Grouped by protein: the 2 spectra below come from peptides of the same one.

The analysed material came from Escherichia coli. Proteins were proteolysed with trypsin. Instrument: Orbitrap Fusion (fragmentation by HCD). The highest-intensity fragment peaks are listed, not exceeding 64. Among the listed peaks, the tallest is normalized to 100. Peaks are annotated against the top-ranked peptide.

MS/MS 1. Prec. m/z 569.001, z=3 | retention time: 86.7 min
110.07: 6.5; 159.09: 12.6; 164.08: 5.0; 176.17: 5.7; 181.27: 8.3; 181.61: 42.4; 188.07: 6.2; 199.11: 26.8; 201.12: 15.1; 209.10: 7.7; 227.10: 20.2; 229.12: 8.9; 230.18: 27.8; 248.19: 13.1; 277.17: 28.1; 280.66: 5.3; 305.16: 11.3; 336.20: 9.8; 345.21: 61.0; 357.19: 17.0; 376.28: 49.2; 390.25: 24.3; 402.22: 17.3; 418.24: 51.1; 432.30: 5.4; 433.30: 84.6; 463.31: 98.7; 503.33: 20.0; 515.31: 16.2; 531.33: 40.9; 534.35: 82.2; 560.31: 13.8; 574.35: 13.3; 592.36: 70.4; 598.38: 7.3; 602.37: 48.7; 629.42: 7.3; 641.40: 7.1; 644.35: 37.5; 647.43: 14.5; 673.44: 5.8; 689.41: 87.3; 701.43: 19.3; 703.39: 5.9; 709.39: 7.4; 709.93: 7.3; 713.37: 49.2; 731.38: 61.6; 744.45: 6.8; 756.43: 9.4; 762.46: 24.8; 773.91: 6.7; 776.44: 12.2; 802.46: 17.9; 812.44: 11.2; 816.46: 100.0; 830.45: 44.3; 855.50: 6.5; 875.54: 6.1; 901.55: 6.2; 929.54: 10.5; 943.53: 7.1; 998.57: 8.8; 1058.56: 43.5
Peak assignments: 376.28: y1; 402.22: b2; 433.30: y2; 515.31: b3; 531.33: y8(2+); 534.35: y3; 629.42: y4-H2O; 644.35: b4; 647.43: y4; 703.39: a5; 713.37: b5-H2O; 731.38: b5; 744.45: y5-H2O; 762.46: y5; 802.46: a6; 812.44: b6-H2O; 830.45: b6; 875.54: y6; 943.53: b7; 1058.56: b8
Call: (+229.16)-GDLESVLDLTGK(+229.16) (high, 99%)

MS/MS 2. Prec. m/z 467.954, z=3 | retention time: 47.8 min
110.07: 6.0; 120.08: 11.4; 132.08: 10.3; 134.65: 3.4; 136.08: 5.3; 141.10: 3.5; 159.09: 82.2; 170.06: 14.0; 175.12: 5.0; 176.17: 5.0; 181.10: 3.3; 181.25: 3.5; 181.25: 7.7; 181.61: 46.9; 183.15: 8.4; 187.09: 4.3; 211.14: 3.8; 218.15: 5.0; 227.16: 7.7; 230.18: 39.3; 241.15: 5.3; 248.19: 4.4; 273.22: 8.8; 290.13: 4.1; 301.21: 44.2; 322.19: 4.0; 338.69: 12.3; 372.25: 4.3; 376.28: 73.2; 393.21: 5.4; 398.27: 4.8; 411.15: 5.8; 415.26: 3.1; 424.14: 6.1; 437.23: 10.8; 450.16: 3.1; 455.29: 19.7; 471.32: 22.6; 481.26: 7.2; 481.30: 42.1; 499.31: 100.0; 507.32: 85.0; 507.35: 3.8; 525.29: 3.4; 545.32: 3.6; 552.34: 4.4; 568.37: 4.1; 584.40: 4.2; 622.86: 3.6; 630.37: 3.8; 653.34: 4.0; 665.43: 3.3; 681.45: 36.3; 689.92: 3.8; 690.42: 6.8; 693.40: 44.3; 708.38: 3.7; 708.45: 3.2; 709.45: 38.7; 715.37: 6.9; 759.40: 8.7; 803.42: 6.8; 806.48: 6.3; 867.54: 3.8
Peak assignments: 159.09: Imm-W; 273.22: a1; 301.21: b1; 338.69: y3-NH3(2+); 376.28: y1; 398.27: b2; 471.32: a3; 481.30: b3-H2O; 499.31: b3; 507.32: y2; 681.45: a5; 693.40: y3; 709.45: b5; 806.48: y4
Call: (+229.16)-APTPLWMK(+229.16) (high, 99%)

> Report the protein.
Phenylalanine--tRNA ligase beta subunit (pheT, Q8XE32).

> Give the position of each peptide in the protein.
APTPLWMK (228-235), GDLESVLDLTGK (619-630).

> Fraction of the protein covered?
20 out of 795 residues (3%).